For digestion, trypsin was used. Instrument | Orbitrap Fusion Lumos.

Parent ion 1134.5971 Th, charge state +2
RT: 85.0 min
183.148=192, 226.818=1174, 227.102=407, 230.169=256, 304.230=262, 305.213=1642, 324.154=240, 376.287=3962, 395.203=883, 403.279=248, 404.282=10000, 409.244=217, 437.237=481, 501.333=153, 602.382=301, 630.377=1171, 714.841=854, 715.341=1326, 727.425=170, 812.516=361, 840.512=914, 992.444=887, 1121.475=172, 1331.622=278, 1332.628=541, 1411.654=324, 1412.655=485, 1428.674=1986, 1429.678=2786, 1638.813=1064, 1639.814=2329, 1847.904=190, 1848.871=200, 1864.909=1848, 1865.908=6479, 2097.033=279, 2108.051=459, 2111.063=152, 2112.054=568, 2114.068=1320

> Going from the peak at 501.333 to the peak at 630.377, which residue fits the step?
The distance between the peaks is 129.044, which fits the residue mass of glutamate (E), 129.043.

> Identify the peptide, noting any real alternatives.
[TMTpro]-VPEPLPPLEGYTFEGYR
Confidence: confident
Runners-up: none

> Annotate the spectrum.
395.20: y3; 992.44: y8; 1331.62: y11; 1428.67: y12; 714.84: y12 2+; 1638.81: y14; 1864.91: y16; 404.28: b1; 501.33: b2; 630.38: b3; 727.43: b4; 840.51: b5; 1411.65: y12-NH3; 376.29: a1; 602.38: a3; 812.52: a5; 227.10: internal-PE; 324.15: internal-PEP; 437.24: internal-PEPL; 305.21: intact tag; 715.34: y12 2+ iso1; 1412.66: y12-NH3 iso1; 1429.68: y12 iso1

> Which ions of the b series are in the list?
b1, b2, b3, b4 and b5.

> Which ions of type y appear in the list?
y3, y8, y11, y12, y14 and y16.